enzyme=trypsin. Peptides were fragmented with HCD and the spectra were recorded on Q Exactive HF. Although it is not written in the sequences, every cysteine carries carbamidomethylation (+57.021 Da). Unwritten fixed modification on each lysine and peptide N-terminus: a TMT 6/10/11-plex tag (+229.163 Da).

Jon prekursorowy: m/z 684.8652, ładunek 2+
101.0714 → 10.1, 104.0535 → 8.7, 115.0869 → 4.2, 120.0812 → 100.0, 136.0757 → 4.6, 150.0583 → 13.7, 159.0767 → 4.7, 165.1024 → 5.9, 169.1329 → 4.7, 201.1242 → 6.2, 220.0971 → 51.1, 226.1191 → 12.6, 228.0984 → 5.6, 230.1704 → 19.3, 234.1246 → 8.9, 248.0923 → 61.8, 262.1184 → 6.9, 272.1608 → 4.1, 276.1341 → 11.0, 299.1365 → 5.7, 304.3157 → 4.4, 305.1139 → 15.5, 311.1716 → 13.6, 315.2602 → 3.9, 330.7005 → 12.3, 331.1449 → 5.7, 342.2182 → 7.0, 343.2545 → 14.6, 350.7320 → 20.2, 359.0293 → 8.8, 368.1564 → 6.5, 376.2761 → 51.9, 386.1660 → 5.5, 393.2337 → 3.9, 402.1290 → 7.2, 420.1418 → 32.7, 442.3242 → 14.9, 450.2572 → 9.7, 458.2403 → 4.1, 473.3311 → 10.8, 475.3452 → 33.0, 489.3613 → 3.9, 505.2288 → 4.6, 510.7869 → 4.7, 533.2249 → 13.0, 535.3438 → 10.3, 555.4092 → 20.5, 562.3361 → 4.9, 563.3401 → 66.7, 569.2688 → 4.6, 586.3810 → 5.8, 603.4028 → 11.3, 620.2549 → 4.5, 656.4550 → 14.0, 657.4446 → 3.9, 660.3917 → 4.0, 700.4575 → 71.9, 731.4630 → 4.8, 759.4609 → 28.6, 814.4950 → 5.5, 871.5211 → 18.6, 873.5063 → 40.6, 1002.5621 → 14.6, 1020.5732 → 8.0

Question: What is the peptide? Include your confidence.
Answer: YGLPVNFQAM, firm, 99%

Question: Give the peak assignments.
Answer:
imm. Q: 101.0714
imm. M: 104.0535
imm. F: 120.0812
imm. Y: 136.0757
y1: 150.0583
tag ion: 230.1704
internal PVN: 311.1716
y3-H2O: 331.1449
b1: 393.2337
b2: 450.2572
internal PVNF: 458.2403
a3: 535.3438
b3: 563.3401
b4: 660.3917
a5: 731.4630
b5: 759.4609
b6: 873.5063
b7-H2O: 1002.5621
b7: 1020.5732

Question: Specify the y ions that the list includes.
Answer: y1.

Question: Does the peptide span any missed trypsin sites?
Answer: It has none.